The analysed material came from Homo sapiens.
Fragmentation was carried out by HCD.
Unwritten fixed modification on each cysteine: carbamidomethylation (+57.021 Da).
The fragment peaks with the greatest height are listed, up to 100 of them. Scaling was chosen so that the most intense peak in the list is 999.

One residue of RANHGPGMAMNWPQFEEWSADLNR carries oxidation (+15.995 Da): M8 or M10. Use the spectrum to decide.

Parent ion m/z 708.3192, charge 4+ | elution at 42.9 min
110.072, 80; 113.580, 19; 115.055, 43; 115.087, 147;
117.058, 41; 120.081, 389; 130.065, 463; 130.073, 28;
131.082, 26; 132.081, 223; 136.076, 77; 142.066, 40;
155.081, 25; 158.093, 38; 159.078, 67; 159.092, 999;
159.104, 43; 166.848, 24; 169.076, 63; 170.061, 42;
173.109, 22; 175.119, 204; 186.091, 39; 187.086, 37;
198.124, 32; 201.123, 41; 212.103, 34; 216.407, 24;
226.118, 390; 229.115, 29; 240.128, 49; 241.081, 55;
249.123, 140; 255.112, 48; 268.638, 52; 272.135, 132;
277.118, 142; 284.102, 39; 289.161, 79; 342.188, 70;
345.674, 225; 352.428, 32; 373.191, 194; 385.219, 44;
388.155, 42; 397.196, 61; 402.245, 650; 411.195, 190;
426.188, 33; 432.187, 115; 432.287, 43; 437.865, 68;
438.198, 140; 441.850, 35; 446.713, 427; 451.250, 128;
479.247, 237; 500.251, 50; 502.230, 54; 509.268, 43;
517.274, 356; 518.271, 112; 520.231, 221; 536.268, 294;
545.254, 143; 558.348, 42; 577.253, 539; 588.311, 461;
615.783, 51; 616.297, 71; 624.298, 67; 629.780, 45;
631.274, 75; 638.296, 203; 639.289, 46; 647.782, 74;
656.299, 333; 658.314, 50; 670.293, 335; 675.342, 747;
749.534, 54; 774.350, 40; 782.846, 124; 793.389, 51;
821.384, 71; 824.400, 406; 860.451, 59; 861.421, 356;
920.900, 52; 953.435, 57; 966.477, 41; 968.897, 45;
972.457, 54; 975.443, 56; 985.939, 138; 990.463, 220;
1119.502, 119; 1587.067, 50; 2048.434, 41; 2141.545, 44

When tested against b8^2 at 411.195, b9^2 at 446.713 and b8 at 821.384, the placement at M10 holds and the placement at M8 does not. Site assignment: M10 (RANHGPGMAM[Oxidation]NWPQFEEWSADLNR).

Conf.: 99%
Fragment annotation: imm H = 110.072; imm F = 120.081; internal-GP = 155.081; y1-NH3 = 158.093; imm W = 159.092; y1 = 175.119; internal-PQ-CO = 198.124; internal-GPG = 212.103; internal-PQ = 226.118; b4^2 = 240.128; internal-FE-CO = 249.123; b5^2 = 268.638; y2-NH3 = 272.135; internal-FE = 277.118; y2 = 289.161; b3 = 342.188; b7^2 = 345.674; y3-NH3 = 385.219; y3 = 402.245; b8^2 = 411.195; b9-NH3^2 = 438.198; b9^2 = 446.713; a4 = 451.250; b4 = 479.247; internal-PQFE = 502.230; y4 = 517.274; b10^2 = 520.231; b5 = 536.268; b11^2 = 577.253; y5 = 588.311; b6-NH3 = 616.297; internal-PQFEE = 631.274; y6-NH3 = 658.314; b12^2 = 670.293; y6 = 675.342; b14^2 = 782.846; a8 = 793.389; b8 = 821.384; y7 = 861.421; b16^2 = 920.900; y8-H2O = 972.457; y8 = 990.463; y9 = 1119.502